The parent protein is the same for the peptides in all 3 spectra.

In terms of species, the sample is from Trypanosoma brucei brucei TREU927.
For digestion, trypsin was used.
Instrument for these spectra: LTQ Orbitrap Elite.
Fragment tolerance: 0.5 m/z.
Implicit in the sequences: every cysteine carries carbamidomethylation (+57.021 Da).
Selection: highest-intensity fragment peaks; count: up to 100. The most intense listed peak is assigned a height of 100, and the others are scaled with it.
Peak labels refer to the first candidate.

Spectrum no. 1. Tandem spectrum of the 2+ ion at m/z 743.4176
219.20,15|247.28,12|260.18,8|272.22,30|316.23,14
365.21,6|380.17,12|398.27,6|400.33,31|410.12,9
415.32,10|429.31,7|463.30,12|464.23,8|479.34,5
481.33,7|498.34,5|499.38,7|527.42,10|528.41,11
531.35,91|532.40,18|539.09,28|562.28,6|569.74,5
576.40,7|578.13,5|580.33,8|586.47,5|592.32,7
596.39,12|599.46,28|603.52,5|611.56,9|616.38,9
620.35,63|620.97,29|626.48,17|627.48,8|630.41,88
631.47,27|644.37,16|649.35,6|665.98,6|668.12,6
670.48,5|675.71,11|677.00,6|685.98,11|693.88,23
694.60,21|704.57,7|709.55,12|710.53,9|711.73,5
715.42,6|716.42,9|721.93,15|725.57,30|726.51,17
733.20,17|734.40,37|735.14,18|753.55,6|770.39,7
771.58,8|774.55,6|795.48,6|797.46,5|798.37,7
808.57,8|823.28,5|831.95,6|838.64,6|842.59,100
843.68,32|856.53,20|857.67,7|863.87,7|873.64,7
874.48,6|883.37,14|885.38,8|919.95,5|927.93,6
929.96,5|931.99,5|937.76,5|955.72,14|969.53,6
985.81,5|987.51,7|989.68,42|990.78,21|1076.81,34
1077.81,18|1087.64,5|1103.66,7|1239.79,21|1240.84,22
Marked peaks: y2 at 272.22, y3 at 400.33, y4 at 531.35, y5 at 630.41, y7 at 842.59, y8 at 989.68, y9 at 1076.81, y9²⁺ at 539.09, y10 at 1239.79, y10²⁺ at 620.35, y11²⁺ at 693.88, b2 at 247.28, b3 at 410.12, b5 at 644.37, b7 at 856.53, b8 at 955.72, y10-H2O²⁺ at 611.56, b4-H2O at 479.34, a2 at 219.20, a5 at 616.38, a6 at 715.42, p-H2O²⁺ at 734.40, y4 M+1 at 532.40, y5 M+1 at 631.47, y7 M+1 at 843.68, b7 M+1 at 857.67, y8 M+1 at 990.78, y9 M+1 at 1077.81
Best candidate: VFYSFVLVMKPR
Estimated confidence: 99%

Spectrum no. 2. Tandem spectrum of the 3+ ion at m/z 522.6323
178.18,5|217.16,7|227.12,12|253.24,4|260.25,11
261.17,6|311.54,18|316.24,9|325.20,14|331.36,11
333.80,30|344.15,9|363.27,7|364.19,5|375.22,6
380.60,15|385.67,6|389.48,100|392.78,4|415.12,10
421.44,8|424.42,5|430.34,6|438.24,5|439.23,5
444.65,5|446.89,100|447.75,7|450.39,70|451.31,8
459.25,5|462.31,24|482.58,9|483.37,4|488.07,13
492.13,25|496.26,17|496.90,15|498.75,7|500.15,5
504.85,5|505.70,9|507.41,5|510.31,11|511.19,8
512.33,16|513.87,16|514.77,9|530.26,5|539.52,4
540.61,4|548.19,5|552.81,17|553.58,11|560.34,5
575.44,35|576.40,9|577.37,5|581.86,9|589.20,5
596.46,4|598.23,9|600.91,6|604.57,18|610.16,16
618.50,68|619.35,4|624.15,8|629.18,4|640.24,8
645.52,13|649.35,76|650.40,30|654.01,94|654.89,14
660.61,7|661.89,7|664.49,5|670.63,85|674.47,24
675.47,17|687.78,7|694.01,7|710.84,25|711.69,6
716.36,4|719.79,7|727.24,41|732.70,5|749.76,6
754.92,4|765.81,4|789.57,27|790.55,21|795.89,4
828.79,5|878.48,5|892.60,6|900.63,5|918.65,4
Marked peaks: y2 at 260.25, y3 at 331.36, y4 at 462.31, y5 at 575.44, y6 at 674.47, y7 at 789.57, y8²⁺ at 459.25, y11²⁺ at 670.63, y12²⁺ at 727.24, b2 at 227.12, b4 at 512.33, b5 at 649.35, b5²⁺ at 325.20, b6²⁺ at 389.48, b7 at 892.60, b7²⁺ at 446.89, b8²⁺ at 496.26, b9²⁺ at 552.81, b10²⁺ at 618.50, b11²⁺ at 654.01, y8-H2O²⁺ at 450.39, y5 M+1 at 576.40, b5 M+1 at 650.40
Best candidate: IIREHQDVLMALK
Estimated confidence: 99%

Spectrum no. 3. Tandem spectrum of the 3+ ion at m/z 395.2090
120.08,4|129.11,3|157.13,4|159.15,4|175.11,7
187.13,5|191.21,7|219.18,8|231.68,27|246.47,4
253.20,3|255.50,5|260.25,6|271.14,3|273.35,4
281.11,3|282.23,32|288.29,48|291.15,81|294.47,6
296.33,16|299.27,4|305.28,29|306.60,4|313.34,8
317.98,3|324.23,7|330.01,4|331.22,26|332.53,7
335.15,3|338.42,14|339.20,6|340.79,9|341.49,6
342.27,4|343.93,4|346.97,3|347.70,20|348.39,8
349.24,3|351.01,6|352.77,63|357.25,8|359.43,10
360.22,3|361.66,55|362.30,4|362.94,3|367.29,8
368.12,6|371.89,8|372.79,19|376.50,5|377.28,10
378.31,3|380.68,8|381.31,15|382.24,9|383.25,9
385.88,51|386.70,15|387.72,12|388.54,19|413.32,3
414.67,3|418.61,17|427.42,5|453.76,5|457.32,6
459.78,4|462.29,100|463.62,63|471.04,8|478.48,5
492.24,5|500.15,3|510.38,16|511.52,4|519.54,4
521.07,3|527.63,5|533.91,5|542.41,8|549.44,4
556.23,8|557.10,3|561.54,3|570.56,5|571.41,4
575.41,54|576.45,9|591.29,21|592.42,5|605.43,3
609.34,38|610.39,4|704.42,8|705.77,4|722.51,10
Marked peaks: y2 at 260.25, y3 at 331.22, y4 at 462.29, y4²⁺ at 231.68, y5 at 575.41, y5²⁺ at 288.29, b5 at 609.34, b5²⁺ at 305.28, b6 at 722.51, b6²⁺ at 361.66, y3-H2O at 313.34, b3-H2O at 377.28, b4-H2O at 492.24, b5-H2O at 591.29, b5-H2O²⁺ at 296.33, b6-H2O at 704.42, a3 at 367.29, b9-H2O²⁺ or b4 at 510.38, b3-H2O M+1 at 378.31, y5 M+1 at 576.45, b5-H2O M+1 at 592.42, b5 M+1 at 610.39
Best candidate: EHQDVLMALK
Estimated confidence: 99%

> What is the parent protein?
Uncharacterized protein (Tb10.70.4850, Q38BW5).

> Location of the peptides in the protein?
VFYSFVLVMKPR (2-13), IIREHQDVLMALK (82-94), EHQDVLMALK (85-94).

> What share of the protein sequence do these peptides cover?
16% coverage, from 25 of 160 residues.